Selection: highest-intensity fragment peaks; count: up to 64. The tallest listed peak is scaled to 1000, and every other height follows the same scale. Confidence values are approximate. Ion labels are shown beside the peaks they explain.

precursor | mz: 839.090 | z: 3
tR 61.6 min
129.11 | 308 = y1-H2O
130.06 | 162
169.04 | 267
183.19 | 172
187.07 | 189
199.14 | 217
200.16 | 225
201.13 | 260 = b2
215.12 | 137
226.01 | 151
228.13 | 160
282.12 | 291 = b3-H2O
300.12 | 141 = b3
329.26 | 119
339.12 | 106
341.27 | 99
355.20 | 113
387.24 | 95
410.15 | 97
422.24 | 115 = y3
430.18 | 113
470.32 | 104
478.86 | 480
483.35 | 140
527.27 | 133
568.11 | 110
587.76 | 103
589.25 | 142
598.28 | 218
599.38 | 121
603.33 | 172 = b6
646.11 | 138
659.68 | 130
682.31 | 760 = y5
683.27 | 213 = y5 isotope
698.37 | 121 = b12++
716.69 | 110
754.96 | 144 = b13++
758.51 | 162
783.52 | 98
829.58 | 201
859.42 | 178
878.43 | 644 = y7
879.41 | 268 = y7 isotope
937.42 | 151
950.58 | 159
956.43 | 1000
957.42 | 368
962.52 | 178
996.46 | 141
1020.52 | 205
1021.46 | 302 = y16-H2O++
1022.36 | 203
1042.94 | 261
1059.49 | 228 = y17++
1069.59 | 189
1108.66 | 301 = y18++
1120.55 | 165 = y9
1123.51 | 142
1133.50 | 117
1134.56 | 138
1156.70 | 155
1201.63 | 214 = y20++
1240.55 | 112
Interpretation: ISVVGM(+15.99)YRNEETLEPVPYFQK
Confidence in the match: almost certain, 99%
Mods: oxidation on M6
Elemental formula: C114H175N27O35S
Cleavages seen: 10 of 20
Stretches of unproven order: G5-M6, Y7-T12, P15-V16, P17-Y18, F19-K21

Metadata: Digestion was done with trypsin. The instrument was Orbitrap Fusion, and the fragmentation method was HCD. Fragment m/z values are accurate only to about 0.5.